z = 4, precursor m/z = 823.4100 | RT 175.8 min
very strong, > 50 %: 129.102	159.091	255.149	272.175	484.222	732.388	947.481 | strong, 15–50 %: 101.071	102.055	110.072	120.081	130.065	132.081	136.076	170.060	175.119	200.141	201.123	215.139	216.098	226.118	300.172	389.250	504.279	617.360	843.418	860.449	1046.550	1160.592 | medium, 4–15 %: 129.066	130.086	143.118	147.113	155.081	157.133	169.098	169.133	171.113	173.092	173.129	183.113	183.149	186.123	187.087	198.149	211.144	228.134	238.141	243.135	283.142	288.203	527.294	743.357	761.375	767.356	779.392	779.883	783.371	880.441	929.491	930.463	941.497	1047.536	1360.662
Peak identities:
- 175.12: y1
- 288.20: y2
- 389.25: y3
- 504.28: y4
- 617.36: y5
- 732.39: y6
- 860.45: y7
- 947.48: y8
- 1046.55: y9
- 1160.59: y10
- 300.17: b2
- 186.12: y3-H2O²⁺
- 843.42: y7-NH3
- 272.18: a2
- 173.13: int(SL-CO)
- 183.11: int(SL-H2O)
- 200.14: int(LN-CO)
- 201.12: int(SL)
- 215.14: int(TL)
- 216.10: int(SQ)
- 228.13: int(LN)
- 243.14: int(LE)
- 101.07: immonium Q
- 102.06: immonium E
- 110.07: immonium H
- 136.08: immonium Y
- 159.09: immonium W
Possible sequences: {"WLESSQHTLNYWKEQSLNVSQDLDTIR": "probable"}
Modifications: none
Chemical formula: C145H220N40O48
Theoretical neutral mass: 3289.6004 Da
Mass error: +3.2 ppm
Intensity explained: 55%
Bond coverage: 11 of 26
Protein's organism: Homo sapiens
Observed mass: 3289.611 Da

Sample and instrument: The sample is from Homo sapiens. Experimental condition: material: peripheral blood mononuclear cells; treatment: inflammatory stimulation plus dexamethasone; extract: nuclear proteins; method: Q Exactive LC-MS/MS. The digest was prepared with trypsin. Fragmentation by HCD.